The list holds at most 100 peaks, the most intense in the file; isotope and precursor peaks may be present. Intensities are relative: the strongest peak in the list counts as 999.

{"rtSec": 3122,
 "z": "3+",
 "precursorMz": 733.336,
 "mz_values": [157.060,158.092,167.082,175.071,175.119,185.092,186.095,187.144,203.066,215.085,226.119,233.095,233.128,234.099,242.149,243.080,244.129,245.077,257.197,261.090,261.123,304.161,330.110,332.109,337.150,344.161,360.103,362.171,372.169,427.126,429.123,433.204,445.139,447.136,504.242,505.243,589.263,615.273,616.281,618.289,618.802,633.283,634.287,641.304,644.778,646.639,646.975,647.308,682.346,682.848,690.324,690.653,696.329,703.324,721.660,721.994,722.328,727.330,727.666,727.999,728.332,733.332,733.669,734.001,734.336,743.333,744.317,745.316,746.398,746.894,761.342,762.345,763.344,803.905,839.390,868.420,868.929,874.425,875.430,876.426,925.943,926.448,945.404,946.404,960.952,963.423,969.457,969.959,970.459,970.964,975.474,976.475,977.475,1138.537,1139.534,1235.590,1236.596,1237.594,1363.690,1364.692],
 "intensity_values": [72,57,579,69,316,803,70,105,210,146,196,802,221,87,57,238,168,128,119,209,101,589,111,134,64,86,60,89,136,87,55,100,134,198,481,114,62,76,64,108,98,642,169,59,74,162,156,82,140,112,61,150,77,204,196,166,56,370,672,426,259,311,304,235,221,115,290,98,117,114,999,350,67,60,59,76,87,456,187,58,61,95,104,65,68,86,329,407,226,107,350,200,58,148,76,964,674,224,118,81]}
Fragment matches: 175.119: y1; 304.161: y2; 433.204: y3; 504.242: y4; 633.283: y5; 761.342: y6; 874.425: y7; 975.474: y8; 1138.537: y9; 1235.590: y10; 1363.690: y11; 682.346: y11²⁺; 746.398: y12²⁺; 803.905: y13²⁺; 868.420: y14²⁺; 925.943: y15²⁺; 969.457: y16²⁺; 646.639: y16³⁺; 690.324: y17³⁺; 261.090: b2; 158.092: y1-NH3; 615.273: y5-H2O; 743.333: y6-H2O; 744.317: y6-NH3; 372.169: y6-H2O²⁺; 960.952: y16-NH3²⁺; 243.080: b2-H2O; 330.110: b3-H2O; 445.139: b4-H2O; 945.404: b8-H2O; 233.095: a2; 727.330: prec-H2O³⁺; 727.666: prec-NH3³⁺; 733.332: prec³⁺; 175.071: int. SD-CO; 203.066: int. SD; 233.128: int. PY-CO; 242.149: int. IQ; 244.129: int. DK; 245.077: int. DE; 257.197: int. KK; 261.123: int. PY; 332.109: int. SDE; 344.161: int. PYT-H2O; 360.103: int. DED; 362.171: int. PYT; 447.136: int. SDED; 234.099: a2 isotope; 505.243: y4 isotope; 634.287: y5 isotope; 646.975: y16³⁺ isotope; 647.308: y16³⁺ 2nd isotope; 682.848: y11²⁺ isotope; 727.999: prec-NH3³⁺ isotope; 728.332: prec-NH3³⁺ 2nd isotope; 733.669: prec³⁺ isotope; 734.001: prec³⁺ 2nd isotope; 734.336: prec³⁺ 3rd isotope; 745.316: y6-NH3 isotope; 746.894: y12²⁺ isotope; 762.345: y6 isotope; 763.344: y6 2nd isotope; 868.929: y14²⁺ isotope; 875.430: y7 isotope; 876.426: y7 2nd isotope; 926.448: y15²⁺ isotope; 946.404: b8-H2O isotope; 969.959: y16²⁺ isotope; 970.459: y16²⁺ 2nd isotope; 970.964: y16²⁺ 3rd isotope; 976.475: y8 isotope; 977.475: y8 2nd isotope; 1139.534: y9 isotope; 1236.596: y10 isotope; 1237.594: y10 2nd isotope; 1364.692: y11 isotope
First choice: EMSDEDKKPYTIQEAEER - almost certain
Modified residues: none
Molecular formula: C91H144N24O37S
Intensity explained: 82%
Cleavages seen: 17 of 17
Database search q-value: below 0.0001
Source protein: HMG box domain-containing protein (NEMVEDRAFT_v1g185184, A7S3C7)
Protein positions: 184-201
Protein's organism: Nematostella vectensis
Neutral mass: 2196.986 Da

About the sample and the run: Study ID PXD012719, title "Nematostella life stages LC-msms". Derived from Nematostella vectensis. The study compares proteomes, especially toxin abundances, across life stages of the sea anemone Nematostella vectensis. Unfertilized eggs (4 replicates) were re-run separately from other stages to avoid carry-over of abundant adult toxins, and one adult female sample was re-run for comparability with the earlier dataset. The protease here was trypsin. Fragmentation was carried out by HCD, with Q Exactive as the instrument.